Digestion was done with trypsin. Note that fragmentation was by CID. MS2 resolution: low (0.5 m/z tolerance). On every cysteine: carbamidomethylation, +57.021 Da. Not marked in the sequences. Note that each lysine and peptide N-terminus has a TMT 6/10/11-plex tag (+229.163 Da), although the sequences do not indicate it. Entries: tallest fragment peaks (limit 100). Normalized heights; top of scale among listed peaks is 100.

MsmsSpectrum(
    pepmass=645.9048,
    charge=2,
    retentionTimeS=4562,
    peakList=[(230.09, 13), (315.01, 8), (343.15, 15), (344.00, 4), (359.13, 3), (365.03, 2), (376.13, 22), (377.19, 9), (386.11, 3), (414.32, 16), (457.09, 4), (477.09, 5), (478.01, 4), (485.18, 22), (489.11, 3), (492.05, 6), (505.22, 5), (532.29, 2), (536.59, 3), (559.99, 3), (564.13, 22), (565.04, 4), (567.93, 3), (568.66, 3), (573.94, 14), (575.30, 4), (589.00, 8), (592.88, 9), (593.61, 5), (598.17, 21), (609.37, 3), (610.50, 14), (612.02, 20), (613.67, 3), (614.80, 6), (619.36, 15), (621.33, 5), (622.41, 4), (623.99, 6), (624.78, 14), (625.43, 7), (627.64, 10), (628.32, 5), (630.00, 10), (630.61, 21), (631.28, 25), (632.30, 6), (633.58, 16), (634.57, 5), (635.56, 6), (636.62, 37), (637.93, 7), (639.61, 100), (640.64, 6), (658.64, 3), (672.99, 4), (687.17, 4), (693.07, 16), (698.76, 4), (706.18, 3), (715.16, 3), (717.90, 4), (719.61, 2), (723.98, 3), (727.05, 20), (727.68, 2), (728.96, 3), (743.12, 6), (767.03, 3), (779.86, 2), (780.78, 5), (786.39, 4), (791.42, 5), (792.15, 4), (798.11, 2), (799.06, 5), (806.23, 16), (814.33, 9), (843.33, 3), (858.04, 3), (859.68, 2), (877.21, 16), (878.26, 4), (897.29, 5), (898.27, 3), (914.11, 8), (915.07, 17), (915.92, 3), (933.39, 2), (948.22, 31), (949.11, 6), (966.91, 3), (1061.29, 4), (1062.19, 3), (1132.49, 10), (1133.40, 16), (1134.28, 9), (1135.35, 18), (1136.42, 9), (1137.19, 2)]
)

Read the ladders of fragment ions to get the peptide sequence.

At charge 2+, a precursor m/z of 645.9048 gives a neutral mass of 1289.795 Da.

y ions in order from the C-terminus, measured from water plus a proton (19.018):
y1 376.13: +357.11 = K(+229.16)
y2 477.09: +100.96 = T
y3 564.13: +87.04 = S
y4 693.07: +128.94 = E
y5 806.23: +113.16 = L/I
y6 877.21: +70.98 = A
y7 948.22: +71.01 = A
Gap between the last y ion and the whole peptide (MH+): 342.58 = L/I with the terminal +229.16

The b series goes from the N-terminus, and its starting value is a proton (1.007):
b1 343.15: +342.14 = L/I with the terminal +229.16
b3 485.18: +142.03 = a mass that would fit A + A
b4 598.17: +112.99 = L/I
b5 727.05: +128.88 = E
b6 814.33: +87.28 = S
From the last b ion to the whole peptide (MH+ - H2O): 458.46 = perhaps K(+229.16) + T (order unknown)

The matched peptide is LAALESTK, calculated mass 1289.796 Da. Caveat: nothing in these steps tells L from I.

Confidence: firm
Peaks accounted for:
ion	m/z
a1	315.01
b1	343.15
y1	376.13
a2	386.11
a3	457.09
y2	477.09
b3	485.18
y3	564.13
y3 isotope	565.04
b4	598.17
parent-H2O++	636.62
y4	693.07
b5	727.05
y5	806.23
b6	814.33
y6	877.21
y6 isotope	878.26
b7-H2O	897.29
b7-H2O isotope	898.27
y7	948.22
y7 isotope	949.11